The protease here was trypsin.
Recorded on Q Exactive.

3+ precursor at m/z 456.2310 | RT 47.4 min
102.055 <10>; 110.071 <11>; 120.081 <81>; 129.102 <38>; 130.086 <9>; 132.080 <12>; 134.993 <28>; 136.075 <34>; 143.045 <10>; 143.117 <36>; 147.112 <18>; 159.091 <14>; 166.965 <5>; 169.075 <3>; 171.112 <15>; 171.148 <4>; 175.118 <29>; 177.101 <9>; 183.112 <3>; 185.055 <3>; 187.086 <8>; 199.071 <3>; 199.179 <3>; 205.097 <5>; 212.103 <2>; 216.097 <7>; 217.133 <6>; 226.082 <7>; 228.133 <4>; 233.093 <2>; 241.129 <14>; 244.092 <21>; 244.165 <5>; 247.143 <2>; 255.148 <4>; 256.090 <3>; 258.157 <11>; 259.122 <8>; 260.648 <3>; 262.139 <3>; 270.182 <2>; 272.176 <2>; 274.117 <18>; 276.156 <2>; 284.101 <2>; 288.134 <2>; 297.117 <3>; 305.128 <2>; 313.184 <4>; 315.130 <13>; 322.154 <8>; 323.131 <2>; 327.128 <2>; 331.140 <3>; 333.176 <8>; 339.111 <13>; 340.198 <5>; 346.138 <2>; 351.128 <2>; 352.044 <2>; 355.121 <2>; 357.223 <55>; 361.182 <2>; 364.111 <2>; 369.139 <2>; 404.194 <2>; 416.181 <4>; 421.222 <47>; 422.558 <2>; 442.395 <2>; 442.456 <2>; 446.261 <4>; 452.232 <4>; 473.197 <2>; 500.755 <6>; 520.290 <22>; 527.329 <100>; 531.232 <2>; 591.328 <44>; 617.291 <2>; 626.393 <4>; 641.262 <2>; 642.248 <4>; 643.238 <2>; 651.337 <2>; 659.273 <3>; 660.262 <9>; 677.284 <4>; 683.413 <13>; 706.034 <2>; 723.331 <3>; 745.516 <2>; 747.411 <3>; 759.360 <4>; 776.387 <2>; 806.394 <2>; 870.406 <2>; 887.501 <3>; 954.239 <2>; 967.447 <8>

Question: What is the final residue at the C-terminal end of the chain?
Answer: The residue is arginine (R).

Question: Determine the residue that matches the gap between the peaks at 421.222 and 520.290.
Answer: The residue matching the gap of 99.068 is valine (V), residue mass 99.068.

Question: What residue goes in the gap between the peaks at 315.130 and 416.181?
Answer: The peaks are 101.051 apart, matching threonine (T) with residue mass 101.048.

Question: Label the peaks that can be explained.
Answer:
- 102.06: E immonium
- 120.08: F immonium
- 175.12: y1
- 216.10: a2
- 226.08: b2-H2O
- 228.13: int GVA
- 244.09: b2
- 258.16: y2-CH4SO
- 260.65: y4(2+)
- 270.18: int VAV
- 297.12: b3-H2O
- 305.13: y2-NH3
- 315.13: b3
- 322.15: y2
- 357.22: y3-CH4SO
- 404.19: y3-NH3
- 416.18: b4
- 421.22: y3
- 473.20: b5
- 520.29: y4
- 527.33: y5-CH4SO
- 591.33: y5
- 626.39: y6-CH4SO
- 659.27: b7-H2O
- 660.26: b7-NH3
- 677.28: b7
- 747.41: y7

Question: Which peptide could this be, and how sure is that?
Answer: NEATGFGVAVVM[Oxidation]R (near certain)

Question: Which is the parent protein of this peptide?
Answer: Glutamate dehydrogenase (HMPREF9195_02299, A0AA87NKC4, Treponema medium), residues 188 to 200.

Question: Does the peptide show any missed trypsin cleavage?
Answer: No, none.